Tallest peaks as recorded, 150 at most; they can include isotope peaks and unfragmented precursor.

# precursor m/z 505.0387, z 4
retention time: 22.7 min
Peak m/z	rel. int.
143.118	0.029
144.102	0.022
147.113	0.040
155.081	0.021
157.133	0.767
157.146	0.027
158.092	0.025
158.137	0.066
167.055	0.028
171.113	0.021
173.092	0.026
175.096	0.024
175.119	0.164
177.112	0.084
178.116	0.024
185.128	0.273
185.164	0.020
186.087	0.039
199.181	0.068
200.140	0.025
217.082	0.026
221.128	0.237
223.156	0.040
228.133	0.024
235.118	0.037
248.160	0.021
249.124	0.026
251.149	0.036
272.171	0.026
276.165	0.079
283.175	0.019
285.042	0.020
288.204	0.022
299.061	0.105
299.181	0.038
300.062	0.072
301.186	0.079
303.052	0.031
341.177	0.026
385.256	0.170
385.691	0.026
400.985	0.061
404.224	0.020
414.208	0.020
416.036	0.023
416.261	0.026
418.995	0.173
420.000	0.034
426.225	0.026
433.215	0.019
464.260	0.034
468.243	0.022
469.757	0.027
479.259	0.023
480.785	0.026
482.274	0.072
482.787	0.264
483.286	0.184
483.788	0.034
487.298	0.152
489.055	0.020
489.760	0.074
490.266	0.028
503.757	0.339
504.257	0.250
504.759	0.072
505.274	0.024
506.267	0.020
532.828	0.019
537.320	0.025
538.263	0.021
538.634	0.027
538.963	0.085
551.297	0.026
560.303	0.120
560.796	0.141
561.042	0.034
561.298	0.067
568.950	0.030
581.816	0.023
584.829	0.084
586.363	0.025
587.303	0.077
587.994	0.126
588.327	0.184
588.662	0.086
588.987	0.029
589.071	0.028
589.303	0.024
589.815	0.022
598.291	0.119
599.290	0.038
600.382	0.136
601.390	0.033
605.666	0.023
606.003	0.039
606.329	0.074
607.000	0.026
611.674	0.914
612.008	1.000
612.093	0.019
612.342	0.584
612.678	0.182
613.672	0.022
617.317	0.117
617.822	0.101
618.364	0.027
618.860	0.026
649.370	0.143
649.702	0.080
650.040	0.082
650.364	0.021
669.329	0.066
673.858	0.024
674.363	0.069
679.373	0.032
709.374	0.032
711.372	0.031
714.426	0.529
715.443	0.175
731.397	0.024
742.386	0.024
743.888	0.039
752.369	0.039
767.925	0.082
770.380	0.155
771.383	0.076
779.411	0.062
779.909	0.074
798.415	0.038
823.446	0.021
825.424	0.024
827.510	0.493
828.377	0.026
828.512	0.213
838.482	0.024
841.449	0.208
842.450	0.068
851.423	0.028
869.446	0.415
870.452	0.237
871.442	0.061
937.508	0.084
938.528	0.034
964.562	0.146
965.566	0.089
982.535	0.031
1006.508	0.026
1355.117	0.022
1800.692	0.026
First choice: ALAARPSDATVHLNLAQLR
Confidence: 99%
PTMs: none
Molecular formula: C87H149N29O26
Calculated monoisotopic mass: 2016.1229 Da
Organism: Caulobacter vibrioides
Measured neutral mass: 2016.126 Da
Residues the ladder does not order: A4-R5, P6-D8, A9-V11
Marked peaks:
  175.12 y1
  288.20 y2
  416.26 y3
  487.30 y4
  600.38 y5
  714.43 y6
  827.51 y7
  964.56 y8
  482.79 y8 2+
  618.36 y11 2+
  767.93 y14 2+
  587.99 y16 3+
  611.67 y17 3+
  649.37 y18 3+
  185.13 b2
  709.37 b14 2+
  158.09 y1-NH3
  650.36 b7-NH3
  587.30 b12-NH3 2+
  157.13 a2
  155.08 internal AT-H2O
  173.09 internal AT
  200.14 internal LN-CO
  223.16 internal HL-CO
  228.13 internal LN
  251.15 internal HL
  299.18 internal AAR
  464.26 internal VHLN
  158.14 a2 13C
  483.29 y8 2+ 13C
  483.79 y8 2+ 13C2
  588.33 y16 3+ 13C
  588.66 y16 3+ 13C2
  601.39 y5 13C
  612.01 y17 3+ 13C
  612.34 y17 3+ 13C2
  612.68 y17 3+ 13C3
  618.86 y11 2+ 13C
  649.70 y18 3+ 13C
  650.04 y18 3+ 13C2
  828.51 y7 13C
  965.57 y8 13C

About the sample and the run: The sample was sourced from Caulobacter vibrioides NA1000. Sample conditions: strain: NA1000; material: cells; genotype: wild type; time: exponential phase; medium: PYE; extract: SCX fraction, IMAC phosphopeptide enrichment. enzyme=trypsin. MS/MS on Q Exactive, fragmentation by HCD.